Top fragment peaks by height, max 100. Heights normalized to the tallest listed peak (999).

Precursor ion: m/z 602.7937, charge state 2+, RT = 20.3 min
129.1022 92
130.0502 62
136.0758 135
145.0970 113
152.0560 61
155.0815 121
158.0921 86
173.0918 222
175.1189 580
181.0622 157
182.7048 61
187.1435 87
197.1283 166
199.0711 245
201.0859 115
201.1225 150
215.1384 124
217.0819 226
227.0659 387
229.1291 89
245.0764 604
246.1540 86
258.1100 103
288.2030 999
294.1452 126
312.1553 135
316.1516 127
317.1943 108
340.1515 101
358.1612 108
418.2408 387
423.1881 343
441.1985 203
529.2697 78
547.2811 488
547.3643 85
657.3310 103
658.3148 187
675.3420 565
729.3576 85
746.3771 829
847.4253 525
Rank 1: EDLTAQETAAR (prob. 0.99)
Elemental formula: C48H81N15O21; Precursor error: -0.2 ppm; Explained intensity: 68%; Cleavages seen: 9 of 10; Observed mass: 1203.573 Da; Residues the ladder does not order: E1-D2
Marked peaks: 145.0970 -> internal-TA-28, 155.0815 -> internal-TA-18, 158.0921 -> y1-17, 173.0918 -> internal-TA, 175.1189 -> y1, 187.1435 -> internal-LT-28, 197.1283 -> internal-LT-18, 215.1384 -> internal-LT, 217.0819 -> a2, 227.0659 -> b2-18, 229.1291 -> y2-17, 245.0764 -> b2, 246.1540 -> y2, 258.1100 -> internal-QE, 317.1943 -> y3, 340.1515 -> b3-18, 358.1612 -> b3, 418.2408 -> y4, 441.1985 -> b4-18, 529.2697 -> y5-18, 547.2811 -> y5, 657.3310 -> y6-18, 675.3420 -> y6, 729.3576 -> y7-17, 746.3771 -> y7, 847.4253 -> y8

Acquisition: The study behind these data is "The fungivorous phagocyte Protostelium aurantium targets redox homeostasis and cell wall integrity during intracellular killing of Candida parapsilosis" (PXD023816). Organisms in this study: Lodderomyces parapsilosis and Planoprotostelium fungivorum. Recorded for this sample: material: amoeba trophozoite cytoplasmic granules; medium: 2 mM phosphate buffer with Candida parapsilosis as food; extract: 2% acetic acid extract of membrane pellet, 10 kDa concentrated. Proteins were cut into peptides with trypsin. Measured on Q Exactive HF.